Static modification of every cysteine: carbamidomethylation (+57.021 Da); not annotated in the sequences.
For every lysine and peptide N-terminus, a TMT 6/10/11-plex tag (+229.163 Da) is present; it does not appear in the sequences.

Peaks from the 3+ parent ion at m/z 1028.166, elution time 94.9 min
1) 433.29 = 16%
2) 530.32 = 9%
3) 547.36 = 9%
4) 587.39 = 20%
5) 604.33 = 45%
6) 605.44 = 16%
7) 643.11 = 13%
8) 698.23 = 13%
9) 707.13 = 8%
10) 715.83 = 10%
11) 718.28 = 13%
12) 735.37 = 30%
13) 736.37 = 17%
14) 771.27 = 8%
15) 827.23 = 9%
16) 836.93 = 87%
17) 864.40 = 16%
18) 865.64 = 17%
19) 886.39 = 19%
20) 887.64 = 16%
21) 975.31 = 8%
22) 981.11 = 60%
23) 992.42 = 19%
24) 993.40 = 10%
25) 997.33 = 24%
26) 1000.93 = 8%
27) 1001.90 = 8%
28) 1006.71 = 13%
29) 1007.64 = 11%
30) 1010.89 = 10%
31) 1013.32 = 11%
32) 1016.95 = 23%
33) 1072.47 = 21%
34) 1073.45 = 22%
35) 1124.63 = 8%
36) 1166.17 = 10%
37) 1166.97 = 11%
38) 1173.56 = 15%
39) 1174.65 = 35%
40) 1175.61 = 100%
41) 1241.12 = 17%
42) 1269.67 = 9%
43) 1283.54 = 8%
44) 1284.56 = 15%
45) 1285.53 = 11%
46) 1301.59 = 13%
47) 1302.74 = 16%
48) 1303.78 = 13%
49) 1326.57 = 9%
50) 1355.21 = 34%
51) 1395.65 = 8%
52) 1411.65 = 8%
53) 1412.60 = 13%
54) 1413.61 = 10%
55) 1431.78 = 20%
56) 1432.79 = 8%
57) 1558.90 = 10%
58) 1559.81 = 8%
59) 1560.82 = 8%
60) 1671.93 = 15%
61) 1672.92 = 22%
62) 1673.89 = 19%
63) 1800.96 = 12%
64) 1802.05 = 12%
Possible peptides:
#1 SVNLDQWTQEQIQCMQEMGNGK	99%
Modified residues: only the fixed ones | Share of listed intensity explained: 41% | Cleavages seen: 13 of 21 | Organism: Mus musculus | Precursor neutral mass: 3081.476 Da | Stretches of unproven order: S1-N3, L4-Q6, E10-I12, C14-M15, G21-K22
Matched peaks: 433.29 is y2+, 530.32 is b3+, 547.36 is y3+, 587.39 is b8++ or y4-NH3+, 604.33 is y4+, 605.44 is y4+ iso1, 735.37 is y5+, 736.37 is y5+ iso1, 836.93 is b12++, 864.40 is y6+, 886.39 is b6+, 992.42 is y7+, 993.40 is y7+ iso1, 1072.47 is b7+, 1173.56 is b8+, 1174.65 is b17++, 1283.54 is y9+, 1284.56 is b9-NH3+, 1285.53 is b9-NH3+ iso1, 1301.59 is b9+, 1411.65 is y10+, 1412.60 is b10-H2O+, 1671.93 is b12+

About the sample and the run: This sample is of Mus musculus origin. Conditions of this sample: material: liver; strain: Collaborative Cross inbred strains (mixed); mixed: 10 Collaborative Cross mice of both sexes plus pooled reference channel. Digest: trypsin. MS2 spectra: CID, acquired on Orbitrap Fusion Lumos. The fragment scans are low resolution (about ±0.5 m/z).